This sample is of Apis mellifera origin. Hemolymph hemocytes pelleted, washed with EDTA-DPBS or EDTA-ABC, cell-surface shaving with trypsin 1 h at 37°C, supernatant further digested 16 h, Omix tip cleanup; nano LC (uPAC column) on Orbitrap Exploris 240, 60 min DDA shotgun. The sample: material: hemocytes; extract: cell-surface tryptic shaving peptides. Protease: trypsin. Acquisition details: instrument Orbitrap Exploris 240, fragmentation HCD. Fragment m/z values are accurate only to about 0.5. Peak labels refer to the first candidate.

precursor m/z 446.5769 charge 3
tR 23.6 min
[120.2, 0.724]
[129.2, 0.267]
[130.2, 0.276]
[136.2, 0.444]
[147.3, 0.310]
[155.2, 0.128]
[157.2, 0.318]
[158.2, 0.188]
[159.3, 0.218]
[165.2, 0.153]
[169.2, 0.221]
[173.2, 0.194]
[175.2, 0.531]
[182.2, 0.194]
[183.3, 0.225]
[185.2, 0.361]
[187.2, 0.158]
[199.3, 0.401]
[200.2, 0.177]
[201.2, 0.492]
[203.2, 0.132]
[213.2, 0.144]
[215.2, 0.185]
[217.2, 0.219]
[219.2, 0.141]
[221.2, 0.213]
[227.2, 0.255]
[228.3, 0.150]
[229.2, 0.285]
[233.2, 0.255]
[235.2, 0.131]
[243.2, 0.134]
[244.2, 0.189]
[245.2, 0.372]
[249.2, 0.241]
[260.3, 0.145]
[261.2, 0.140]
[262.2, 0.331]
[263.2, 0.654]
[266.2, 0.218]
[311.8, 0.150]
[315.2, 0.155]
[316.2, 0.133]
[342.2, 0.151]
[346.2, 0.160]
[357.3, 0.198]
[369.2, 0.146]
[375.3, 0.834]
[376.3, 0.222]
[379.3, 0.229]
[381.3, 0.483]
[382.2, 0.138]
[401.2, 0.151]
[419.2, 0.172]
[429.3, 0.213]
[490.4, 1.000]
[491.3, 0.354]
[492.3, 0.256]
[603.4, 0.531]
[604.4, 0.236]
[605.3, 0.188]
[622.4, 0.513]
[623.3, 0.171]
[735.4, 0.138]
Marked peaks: 175.2 y1 | 262.2 y2 | 375.3 y3 | 490.4 y4 | 603.4 y5 | 379.3 b3 | 622.4 b5 | 311.8 b5++ | 735.4 b6 | 157.2 y1-H2O | 244.2 y2-H2O | 357.3 y3-H2O | 376.3 y3 isotope | 491.3 y4 isotope | 604.4 y5 isotope | 623.3 b5 isotope
Match: LQHQDILDLSR
Match probability: 0.99
Alternatives: nothing close
PTMs: none
Precursor mass error: -0.8 ppm
Cleavages seen: 7 of 10